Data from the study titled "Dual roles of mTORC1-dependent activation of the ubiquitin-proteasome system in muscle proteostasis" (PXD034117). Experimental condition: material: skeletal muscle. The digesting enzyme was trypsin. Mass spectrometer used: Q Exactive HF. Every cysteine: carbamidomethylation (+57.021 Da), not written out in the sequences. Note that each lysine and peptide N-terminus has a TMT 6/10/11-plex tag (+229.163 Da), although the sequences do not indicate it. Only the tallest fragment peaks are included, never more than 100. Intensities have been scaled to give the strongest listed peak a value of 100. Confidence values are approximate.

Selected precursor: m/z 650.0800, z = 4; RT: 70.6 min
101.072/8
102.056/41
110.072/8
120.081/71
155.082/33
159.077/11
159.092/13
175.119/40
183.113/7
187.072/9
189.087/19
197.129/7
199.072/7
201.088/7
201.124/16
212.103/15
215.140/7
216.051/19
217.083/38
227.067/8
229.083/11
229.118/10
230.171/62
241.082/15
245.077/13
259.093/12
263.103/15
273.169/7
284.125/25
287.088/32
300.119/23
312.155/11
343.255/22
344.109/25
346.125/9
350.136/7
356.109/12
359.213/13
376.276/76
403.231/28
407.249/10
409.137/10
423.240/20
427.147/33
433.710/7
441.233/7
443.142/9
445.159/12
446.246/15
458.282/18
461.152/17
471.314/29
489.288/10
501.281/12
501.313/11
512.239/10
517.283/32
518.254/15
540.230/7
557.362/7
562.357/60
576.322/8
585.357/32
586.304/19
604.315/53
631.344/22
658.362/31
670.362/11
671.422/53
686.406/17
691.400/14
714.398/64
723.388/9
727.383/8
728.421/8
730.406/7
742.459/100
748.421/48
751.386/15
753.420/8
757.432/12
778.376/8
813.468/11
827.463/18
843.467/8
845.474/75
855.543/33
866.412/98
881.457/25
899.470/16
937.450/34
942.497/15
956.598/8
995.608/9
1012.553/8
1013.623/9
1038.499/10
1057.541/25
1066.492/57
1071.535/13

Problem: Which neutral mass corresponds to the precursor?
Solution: 2596.291 Da; that is (m/z − 1.00728) times 4.

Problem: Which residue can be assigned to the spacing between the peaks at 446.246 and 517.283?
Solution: The difference is 71.037, which corresponds to alanine (A), residue mass 71.037.

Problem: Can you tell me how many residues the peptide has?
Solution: 19 residues in total.

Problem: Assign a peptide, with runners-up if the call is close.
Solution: ESASFDAEISEEDIPGEWK
ID confidence: 90%

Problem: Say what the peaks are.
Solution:
102.056 → Imm-E
120.081 → Imm-F
159.092 → Imm-W
230.171 → whole tag
273.169 → y(2)-17(2+)
284.125 → internal PGE
346.125 → internal SEE
350.136 → internal SFD
359.213 → b(1)
376.276 → y(1)
423.240 → y(5)(2+)
446.246 → b(2)
461.152 → internal SEED
489.288 → a(3)
517.283 → b(3)
562.357 → y(2)
576.322 → a(4)
586.304 → b(4)-18
604.315 → b(4)
691.400 → y(3)
723.388 → a(5)
730.406 → y(4)-18
748.421 → y(4)
751.386 → b(5)
827.463 → y(5)-18
845.474 → y(5)
866.412 → b(6)
937.450 → b(7)
1038.499 → a(8)
1066.492 → b(8)
Probably co-isolated: LQNEIEDLM[+15.9949]VDVER (3+, m/z 650.00): y(1) 175.119, y(3) 403.231, b(2) 471.314, y(4) 518.254, b(3) 585.357, b(4) 714.398